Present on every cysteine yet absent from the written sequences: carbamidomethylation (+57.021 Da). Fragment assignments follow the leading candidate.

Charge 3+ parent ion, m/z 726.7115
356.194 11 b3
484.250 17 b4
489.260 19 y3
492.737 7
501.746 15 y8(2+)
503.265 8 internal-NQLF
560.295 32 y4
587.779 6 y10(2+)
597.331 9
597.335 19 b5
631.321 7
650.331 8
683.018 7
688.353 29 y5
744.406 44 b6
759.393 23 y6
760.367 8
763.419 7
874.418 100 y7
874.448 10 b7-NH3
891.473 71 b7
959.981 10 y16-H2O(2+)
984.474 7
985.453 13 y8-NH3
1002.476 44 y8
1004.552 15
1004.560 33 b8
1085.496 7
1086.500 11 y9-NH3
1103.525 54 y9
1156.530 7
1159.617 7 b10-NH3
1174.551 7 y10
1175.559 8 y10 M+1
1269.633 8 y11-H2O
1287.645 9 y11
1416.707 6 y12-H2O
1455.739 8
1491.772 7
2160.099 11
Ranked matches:
#1 IQNQLFFIATQN[Deamidated]AQAWQR	99%
Theoretical neutral mass: 2177.1018 Da
Mass error: +5.0 ppm
Intensity explained: 84%
Cleavages seen: 13 of 17
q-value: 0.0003
Source protein: Tail fiber protein (A0A6M4B7C7)
Position in protein: 80-97
Stretches of unproven order: I1-N3, W16-R18

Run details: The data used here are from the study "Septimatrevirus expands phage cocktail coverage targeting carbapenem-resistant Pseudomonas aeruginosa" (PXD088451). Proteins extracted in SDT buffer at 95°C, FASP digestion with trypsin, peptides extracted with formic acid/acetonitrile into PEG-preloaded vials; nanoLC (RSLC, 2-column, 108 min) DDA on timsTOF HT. Cleavage enzyme: trypsin. Instrument | timsTOF HT.